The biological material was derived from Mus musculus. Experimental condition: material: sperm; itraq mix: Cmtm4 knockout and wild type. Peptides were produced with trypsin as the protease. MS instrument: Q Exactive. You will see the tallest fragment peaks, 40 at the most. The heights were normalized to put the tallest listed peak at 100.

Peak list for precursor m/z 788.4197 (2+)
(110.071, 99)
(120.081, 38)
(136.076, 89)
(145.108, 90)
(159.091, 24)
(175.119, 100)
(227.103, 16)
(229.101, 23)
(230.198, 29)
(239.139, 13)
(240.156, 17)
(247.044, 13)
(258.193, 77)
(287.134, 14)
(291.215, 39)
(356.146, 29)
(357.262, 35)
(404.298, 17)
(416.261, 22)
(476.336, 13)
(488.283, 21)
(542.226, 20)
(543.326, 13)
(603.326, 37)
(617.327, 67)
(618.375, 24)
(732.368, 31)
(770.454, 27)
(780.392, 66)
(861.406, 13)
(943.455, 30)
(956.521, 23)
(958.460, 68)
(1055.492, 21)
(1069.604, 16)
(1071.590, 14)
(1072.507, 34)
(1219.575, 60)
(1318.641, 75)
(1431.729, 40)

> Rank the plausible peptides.
(itraq4)-IVFNPEEWIER (99%)

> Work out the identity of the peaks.
120.081: immonium F, 145.108: tag ion, 159.091: immonium W, 175.119: y1, 227.103: PE internal, 230.198: a1, 258.193: b1, 287.134: y2-NH3, 356.146: PEE internal, 357.262: b2, 476.336: a3, 542.226: PEEW internal, 603.326: y4, 618.375: b4, 732.368: y5, 861.406: y6, 958.460: y7, 1072.507: y8, 1219.575: y9, 1318.641: y10

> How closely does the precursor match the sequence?
Computed m/z 788.4180, giving +2.1 ppm error.

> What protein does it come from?
Protein O-mannosyl-transferase TMEM260 (Tmem260, Q8BMD6), residues 548 to 558.

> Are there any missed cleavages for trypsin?
Missed sites: 0.